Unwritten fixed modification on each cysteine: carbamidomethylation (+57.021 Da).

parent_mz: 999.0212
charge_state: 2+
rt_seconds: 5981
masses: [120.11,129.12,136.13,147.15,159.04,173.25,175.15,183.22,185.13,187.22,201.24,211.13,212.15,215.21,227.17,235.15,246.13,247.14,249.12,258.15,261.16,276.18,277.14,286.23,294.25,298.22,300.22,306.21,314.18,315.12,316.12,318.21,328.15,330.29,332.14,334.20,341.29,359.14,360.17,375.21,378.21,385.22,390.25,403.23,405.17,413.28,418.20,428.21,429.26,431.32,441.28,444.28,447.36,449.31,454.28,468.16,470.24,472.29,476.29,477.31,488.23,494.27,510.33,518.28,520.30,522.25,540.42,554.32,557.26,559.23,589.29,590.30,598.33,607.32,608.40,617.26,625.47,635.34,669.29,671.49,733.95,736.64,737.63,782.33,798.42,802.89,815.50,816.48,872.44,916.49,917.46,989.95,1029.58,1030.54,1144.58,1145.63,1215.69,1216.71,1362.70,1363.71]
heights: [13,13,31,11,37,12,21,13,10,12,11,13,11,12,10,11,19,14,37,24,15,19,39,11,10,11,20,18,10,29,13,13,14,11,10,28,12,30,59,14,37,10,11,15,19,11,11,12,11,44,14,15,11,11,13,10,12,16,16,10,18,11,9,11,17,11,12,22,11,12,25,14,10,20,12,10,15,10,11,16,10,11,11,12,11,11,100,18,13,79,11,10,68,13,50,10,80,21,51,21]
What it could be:
#1 LYTAWFADLTPETLVTR (prob. 99%)
Mass error: -1.4 ppm; Intensity explained: 54%; Bond coverage: 14 of 16; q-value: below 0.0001
Labelled peaks:
  175.15 y1
  276.18 y2
  375.21 y3
  488.23 y4
  589.29 y5
  815.50 y7
  916.49 y8
  1029.58 y9
  1144.58 y10
  1215.69 y11
  1362.70 y12
  277.14 b2
  378.21 b3
  449.31 b4
  635.34 b5
  782.33 b6
  258.15 y2-H2O
  470.24 y4-H2O
  798.42 y7-NH3
  360.17 b3-H2O
  431.32 b4-H2O
  617.26 b5-H2O
  249.12 a2
  607.32 a5
  989.95 prec-H2O++
  120.11 F immonium
  136.13 Y immonium
  159.04 W immonium
  816.48 y7 M+1
  917.46 y8 M+1
  1030.54 y9 M+1
  1145.63 y10 M+1
  1216.71 y11 M+1
  1363.71 y12 M+1

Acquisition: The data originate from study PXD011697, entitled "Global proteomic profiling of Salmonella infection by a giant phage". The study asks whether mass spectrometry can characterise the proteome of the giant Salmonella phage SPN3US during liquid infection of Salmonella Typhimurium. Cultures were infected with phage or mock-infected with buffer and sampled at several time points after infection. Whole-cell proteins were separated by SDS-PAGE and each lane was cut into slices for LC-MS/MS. enzyme=trypsin. Instrument of acquisition: Orbitrap Fusion Lumos. Fragment tolerance: 0.5 m/z.